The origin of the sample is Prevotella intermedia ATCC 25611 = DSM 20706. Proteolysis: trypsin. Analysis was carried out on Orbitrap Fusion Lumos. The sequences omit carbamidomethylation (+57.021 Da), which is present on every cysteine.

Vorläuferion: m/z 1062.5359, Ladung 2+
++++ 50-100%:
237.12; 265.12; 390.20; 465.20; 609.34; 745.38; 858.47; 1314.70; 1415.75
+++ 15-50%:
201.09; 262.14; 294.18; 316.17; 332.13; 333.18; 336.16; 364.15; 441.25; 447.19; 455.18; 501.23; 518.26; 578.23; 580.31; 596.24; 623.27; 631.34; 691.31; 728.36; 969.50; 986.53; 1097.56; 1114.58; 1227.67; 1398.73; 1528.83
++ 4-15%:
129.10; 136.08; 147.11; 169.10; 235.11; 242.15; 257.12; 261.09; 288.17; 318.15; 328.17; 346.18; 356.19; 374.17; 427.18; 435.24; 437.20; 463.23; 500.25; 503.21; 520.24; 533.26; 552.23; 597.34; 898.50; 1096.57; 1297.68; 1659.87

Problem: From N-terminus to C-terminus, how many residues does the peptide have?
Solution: Residues: 19.

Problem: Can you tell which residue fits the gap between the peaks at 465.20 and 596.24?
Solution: With a residue mass of 131.04, methionine (M) matches the gap of 131.04.

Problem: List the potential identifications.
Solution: TYAEMLTSLQQLNLQGADK
Match confidence: 0.99

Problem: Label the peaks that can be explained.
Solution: 129.10 [y1-18] | 136.08 [Imm-Y] | 147.11 [y1] | 201.09 [int. AE] | 235.11 [int. YA] | 237.12 [a2] | 242.15 [int. LQ] | 257.12 [int. QQ] | 261.09 [int. EM] | 262.14 [y2] | 265.12 [b2] | 318.15 [b3-18] | 328.17 [int. MLT-18] | 332.13 [int. AEM] | 333.18 [y3] | 336.16 [b3] | 346.18 [int. MLT] | 356.19 [int. QLN] | 364.15 [int. YAE] | 374.17 [int. EML] | 390.20 [y4] | 437.20 [a4] | 447.19 [b4-18] | 465.20 [b4] | 500.25 [y5-18] | 501.23 [y5-17] | 518.26 [y5] | 578.23 [b5-18] | 596.24 [b5] | 631.34 [y6] | 691.31 [b6-18] | 728.36 [y7-17] | 745.38 [y7] | 858.47 [y8] | 969.50 [y9-17] | 986.53 [y9] | 1096.57 [y10-18] | 1097.56 [y10-17] | 1114.58 [y10] | 1227.67 [y11] | 1297.68 [y12-17] | 1314.70 [y12] | 1398.73 [y13-17] | 1415.75 [y13] | 1528.83 [y14] | 1659.87 [y15]